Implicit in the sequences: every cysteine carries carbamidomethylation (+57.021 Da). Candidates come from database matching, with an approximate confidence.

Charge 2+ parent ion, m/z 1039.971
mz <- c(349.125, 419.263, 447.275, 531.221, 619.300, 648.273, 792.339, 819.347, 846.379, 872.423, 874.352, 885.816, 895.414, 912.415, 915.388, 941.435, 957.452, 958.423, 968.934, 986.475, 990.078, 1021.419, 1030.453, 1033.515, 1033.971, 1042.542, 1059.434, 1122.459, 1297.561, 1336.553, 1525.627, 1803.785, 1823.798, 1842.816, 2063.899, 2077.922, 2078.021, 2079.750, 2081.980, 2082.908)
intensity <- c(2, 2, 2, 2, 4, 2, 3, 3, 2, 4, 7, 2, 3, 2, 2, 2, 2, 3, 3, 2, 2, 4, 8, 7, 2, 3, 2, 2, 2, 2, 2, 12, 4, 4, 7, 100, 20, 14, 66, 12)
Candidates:
#1 YLGIGDYESWSEADKQAF, 0.75
Observed mass: 2077.927 Da
Assigned peaks: 619.300 [b6], 895.414 [y8], 958.423 [y17²⁺], 1297.561 [y11], 1842.816 [b16]

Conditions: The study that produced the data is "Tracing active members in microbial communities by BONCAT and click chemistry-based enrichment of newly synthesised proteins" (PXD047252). Species in the dataset: Saccharomyces cerevisiae and Escherichia coli str. K-12 substr. W3110. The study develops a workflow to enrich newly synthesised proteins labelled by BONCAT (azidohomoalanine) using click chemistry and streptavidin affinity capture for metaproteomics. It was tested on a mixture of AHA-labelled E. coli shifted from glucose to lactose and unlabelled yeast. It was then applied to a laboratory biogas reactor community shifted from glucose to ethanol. Ball-mill lysis, acetone or methanol/chloroform protein extraction, click-chemistry biotin tagging, enrichment on amino acid-blocked streptavidin beads with DTT elution, FASP tryptic digestion; nanoLC timsTOF Pro in PASEF mode. Sample details: extract: newly synthesised protein eluate (amino acid-blocked streptavidin beads). Cleavage enzyme: trypsin. Instrument for these spectra: Bruker Daltonics timsTOF series.